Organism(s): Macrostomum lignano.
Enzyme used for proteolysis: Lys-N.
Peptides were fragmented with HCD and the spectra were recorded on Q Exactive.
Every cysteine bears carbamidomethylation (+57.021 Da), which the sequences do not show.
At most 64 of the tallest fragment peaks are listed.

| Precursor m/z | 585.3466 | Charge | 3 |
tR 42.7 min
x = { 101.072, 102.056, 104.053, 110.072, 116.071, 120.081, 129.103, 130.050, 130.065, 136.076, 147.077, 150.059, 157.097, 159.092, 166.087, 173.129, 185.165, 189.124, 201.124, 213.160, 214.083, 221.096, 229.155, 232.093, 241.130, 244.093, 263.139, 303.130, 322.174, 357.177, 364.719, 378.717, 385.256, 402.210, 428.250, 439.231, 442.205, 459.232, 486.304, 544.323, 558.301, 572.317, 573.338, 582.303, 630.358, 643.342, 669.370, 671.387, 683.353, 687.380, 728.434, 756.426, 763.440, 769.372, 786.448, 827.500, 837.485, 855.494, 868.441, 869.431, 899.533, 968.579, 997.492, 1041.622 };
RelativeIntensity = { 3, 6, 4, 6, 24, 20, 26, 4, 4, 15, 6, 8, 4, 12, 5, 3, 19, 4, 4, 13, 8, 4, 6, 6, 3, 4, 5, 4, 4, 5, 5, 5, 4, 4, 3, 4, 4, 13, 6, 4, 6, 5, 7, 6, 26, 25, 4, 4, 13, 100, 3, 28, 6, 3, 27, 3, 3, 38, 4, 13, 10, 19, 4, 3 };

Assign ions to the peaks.
102.056 (imm(E)), 116.071 (y1), 129.103 (int(VG-CO)), 157.097 (int(VG)), 173.129 (int(SI-CO)), 185.165 (int(IV-CO)), 201.124 (int(SI)), 213.160 (int(IV)), 229.155 (y2), 244.093 (int(NE)), 303.130 (int(GGST)), 322.174 (b6^2+), 357.177 (int(INE)), 378.717 (b7^2+), 385.256 (y3), 402.210 (int(GSTR)), 428.250 (b8^2+), 486.304 (y4), 573.338 (y5), 630.358 (y6), 643.342 (b6), 669.370 (y7-H2O), 687.380 (y7), 728.434 (a7), 756.426 (b7), 763.440 (b15^2+), 786.448 (y8), 827.500 (a8), 837.485 (b8-H2O), 855.494 (b8), 899.533 (y9), 968.579 (b9)

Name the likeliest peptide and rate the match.
KASINEIVLVGGSTRIP (almost certain)

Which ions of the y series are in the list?
y1, y2, y3, y4, y5, y6, y7, y8 and y9.